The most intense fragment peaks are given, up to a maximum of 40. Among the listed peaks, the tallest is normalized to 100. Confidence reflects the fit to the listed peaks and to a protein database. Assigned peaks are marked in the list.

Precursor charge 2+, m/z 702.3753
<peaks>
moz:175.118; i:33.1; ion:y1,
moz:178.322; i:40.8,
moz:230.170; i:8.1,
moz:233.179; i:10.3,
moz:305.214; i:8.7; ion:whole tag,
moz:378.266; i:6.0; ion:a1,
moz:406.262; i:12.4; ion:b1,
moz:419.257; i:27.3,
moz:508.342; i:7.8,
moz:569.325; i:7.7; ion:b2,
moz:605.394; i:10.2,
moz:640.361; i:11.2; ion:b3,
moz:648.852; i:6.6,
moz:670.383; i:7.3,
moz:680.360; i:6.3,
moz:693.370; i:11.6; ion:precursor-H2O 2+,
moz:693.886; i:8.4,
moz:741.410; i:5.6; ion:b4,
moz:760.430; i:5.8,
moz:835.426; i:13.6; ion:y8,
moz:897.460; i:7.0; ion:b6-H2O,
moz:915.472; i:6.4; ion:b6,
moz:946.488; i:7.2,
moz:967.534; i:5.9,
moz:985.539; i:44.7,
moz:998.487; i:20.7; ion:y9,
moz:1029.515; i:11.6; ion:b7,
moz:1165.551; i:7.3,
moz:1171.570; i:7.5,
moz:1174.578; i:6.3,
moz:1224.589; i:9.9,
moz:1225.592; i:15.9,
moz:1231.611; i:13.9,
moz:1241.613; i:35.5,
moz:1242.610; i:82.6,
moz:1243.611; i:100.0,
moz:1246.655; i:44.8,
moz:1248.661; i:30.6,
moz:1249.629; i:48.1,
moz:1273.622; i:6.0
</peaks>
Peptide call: [TMTpro]-TYATSSNLSR (0.99)
Monoisotopic mass: 1402.7377 Da; Share of listed intensity explained: 20%; Observed mass: 1402.736 Da; Stretches of unproven order: L8-S9

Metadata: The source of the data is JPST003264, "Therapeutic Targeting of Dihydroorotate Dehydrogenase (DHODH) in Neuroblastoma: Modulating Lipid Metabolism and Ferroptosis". Source species: Homo sapiens. Conditions of this sample: strain: SK-N-BE(2)C; material: cells; medium: DMEM with 10% fetal bovine serum; mixed conditions: Regorafenib vs DMSO vehicle, DHODH shRNA knockdown vs LacZ control; fraction: fraction 7. Enzyme used for proteolysis: trypsin. The measurements used Orbitrap Fusion Lumos as the mass spectrometer and HCD for fragmentation.